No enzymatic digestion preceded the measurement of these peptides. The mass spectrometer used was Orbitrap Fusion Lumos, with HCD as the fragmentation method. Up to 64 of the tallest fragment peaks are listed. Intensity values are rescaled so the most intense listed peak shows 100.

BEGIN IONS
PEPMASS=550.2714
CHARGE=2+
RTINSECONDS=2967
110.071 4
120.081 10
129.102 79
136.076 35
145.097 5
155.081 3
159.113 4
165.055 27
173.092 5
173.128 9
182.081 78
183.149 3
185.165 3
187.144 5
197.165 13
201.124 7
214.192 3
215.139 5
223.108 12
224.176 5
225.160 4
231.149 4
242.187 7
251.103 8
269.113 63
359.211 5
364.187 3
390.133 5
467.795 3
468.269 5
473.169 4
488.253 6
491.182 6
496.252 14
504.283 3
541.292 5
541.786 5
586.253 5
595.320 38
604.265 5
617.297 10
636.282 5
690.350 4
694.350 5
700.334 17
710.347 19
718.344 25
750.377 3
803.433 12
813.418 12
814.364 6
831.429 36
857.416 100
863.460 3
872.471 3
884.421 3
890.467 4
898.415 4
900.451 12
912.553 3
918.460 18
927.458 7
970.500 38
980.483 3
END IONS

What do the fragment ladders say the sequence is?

Precursor (2+) at m/z 550.2714: neutral mass 1098.528 Da.

Take a proton (1.007) as the start and read the b series from the N-terminus:
b(n) 359.211: +358.204 = a gap (residues unknown)
b(n) 488.253: +129.042 = E
b(n) 617.297: +129.044 = E
b(n) 718.344: +101.047 = T
b(n) 831.429: +113.085 = L/I
b(n) 918.460: +87.031 = S
Between the last b ion and the whole peptide (MH+ - H2O): 163.06 = Y

That gives {358.204}EETLSY; these steps do not settle the rest. I and L are not distinguished.

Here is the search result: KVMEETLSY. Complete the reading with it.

KVM accounts for the 358.204 gap (calc. 358.204).
The whole peptide comes to 1098.527 Da, against 1098.528 measured.

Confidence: high
Ions assigned: y1 (182.08), y2 (269.11), b7 (831.43), imm Y (136.08), b6 (718.34), b8 (918.46), b6-H2O (700.33), a7 (803.43), b7-H2O (813.42), b8-H2O (900.45), b5 (617.30), y2-H2O (251.10), b4 (488.25), int. MEET (491.18), int. MEE (390.13), b3 (359.21), a6 (690.35), a8 (890.47), y3-H2O (364.19)
Likely co-fragmented peptide: KIFDVGTRY, 2+, precursor 549.80. Ions: b2 (242.19), y4 (496.25), b4 (504.28), y5 (595.32), y6 (710.35), y7 (857.42), y8 (970.50)